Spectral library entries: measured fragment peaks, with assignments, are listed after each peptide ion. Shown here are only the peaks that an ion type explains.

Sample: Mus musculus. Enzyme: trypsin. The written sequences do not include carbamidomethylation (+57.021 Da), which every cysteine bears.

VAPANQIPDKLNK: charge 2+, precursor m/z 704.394
374.239 | 41 y3; 405.734 | 44 y7-NH3++; 411.195 | 241 PANQ internal; 469.268 | 43 y8-H2O++; 502.330 | 98 y4; 535.304 | 45 y9++; 570.826 | 45 y10++; 610.335 | 51 y11-H2O++
654.865 | 133 y12++; 714.407 | 1000 y6; 791.435 | 45 b8; 809.483 | 74 y7-H2O; 938.528 | 92 y8-NH3; 955.557 | 44 y8; 956.556 | 48 y8 isotope; 1123.608 | 45 y10-NH3
1140.631 | 237 y10; 1237.689 | 150 y11
Confidence: confident, 99%

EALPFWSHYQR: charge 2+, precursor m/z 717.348
334.154 | 63 FW internal; 411.173 | 49 WSH internal; 438.699 | 100 y6++; 551.759 | 54 y8-H2O++; 552.255 | 71 y8-NH3++; 603.296 | 294 y4; 617.311 | 214 y9++; 652.823 | 70 y10++
672.324 | 47 y5-H2O; 673.305 | 63 y5-NH3; 690.326 | 525 y5; 876.397 | 1000 y6; 1023.468 | 746 y7; 1120.534 | 818 y8; 1433.692 | 400 prec
Confidence: confident, 99%

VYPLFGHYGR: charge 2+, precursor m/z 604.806
395.198 | 74 y3; 532.260 | 141 y4; 572.259 | 58 y5-NH3; 589.279 | 177 y5; 736.344 | 1000 y6; 849.424 | 471 y7; 946.479 | 881 y8
Confidence: confident, 99%